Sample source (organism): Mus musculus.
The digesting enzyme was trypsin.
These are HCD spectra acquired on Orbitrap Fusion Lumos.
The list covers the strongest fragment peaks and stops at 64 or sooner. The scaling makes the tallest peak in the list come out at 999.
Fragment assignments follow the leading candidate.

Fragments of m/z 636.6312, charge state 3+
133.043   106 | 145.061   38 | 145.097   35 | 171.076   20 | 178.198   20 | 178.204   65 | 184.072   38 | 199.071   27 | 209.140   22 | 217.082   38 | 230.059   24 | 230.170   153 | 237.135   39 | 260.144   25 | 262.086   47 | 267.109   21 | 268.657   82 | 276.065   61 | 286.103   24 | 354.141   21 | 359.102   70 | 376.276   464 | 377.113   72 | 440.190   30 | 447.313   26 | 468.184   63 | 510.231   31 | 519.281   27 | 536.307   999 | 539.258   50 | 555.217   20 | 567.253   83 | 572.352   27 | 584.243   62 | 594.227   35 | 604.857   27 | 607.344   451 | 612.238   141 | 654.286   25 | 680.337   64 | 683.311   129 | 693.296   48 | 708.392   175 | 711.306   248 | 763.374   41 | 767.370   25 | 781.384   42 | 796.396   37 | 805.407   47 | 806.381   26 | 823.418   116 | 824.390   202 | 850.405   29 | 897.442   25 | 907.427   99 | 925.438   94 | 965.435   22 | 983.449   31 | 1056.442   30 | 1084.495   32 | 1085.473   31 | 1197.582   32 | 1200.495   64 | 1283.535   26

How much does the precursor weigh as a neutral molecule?
Take the m/z, subtract 1.00728, multiply what remains by 3, and you get 1906.872 Da.

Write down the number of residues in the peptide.
Length: 16 residues.

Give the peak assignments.
ion	m/z
y2	536.307
y1	376.276
y3	607.344
b8	711.306
b9	824.390
y4	708.392
intact tag	230.170
b7	612.238
a8	683.311
y5	823.418
C(cam) immonium	133.043
b10-H2O	907.427
b10	925.438
y2²⁺	268.657
int(TC[+57.0215]D)	377.113
int(TC[+57.0215]D-H2O)	359.102
b12	1200.495
a7	584.243
int(C[+57.0215]D)	276.065
b8-H2O	693.296
y5-H2O	805.407
int(TC[+57.0215])	262.086
int(HV)	237.135
b2	145.061
b3-H2O	184.072
int(SE)	217.082
a9	796.396
b7-H2O	594.227
y7	1084.495
y8	1197.582
y6	983.449
b11	1085.473
y2-NH3	519.281
int(SE-H2O)	199.071
b9-H2O	806.381
b13-H2O	1283.535
y2-NH3²⁺	260.144
a10	897.442
y6-H2O	965.435
int(HV-CO)	209.140
int(SEH)	354.141
int(EH)	267.109

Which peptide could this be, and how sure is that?
GSGGSEHVLTC[+57.0215]DTAC[+57.0215]K[+229.1629] (very high)

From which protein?
Transmembrane protein 214 (Tmem214, Q8BM55), residues 454 to 469.

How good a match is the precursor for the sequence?
The computed m/z is 636.6311; the error is therefore +0.1 ppm.

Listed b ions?
b2, b7, b8, b9, b10, b11 and b12.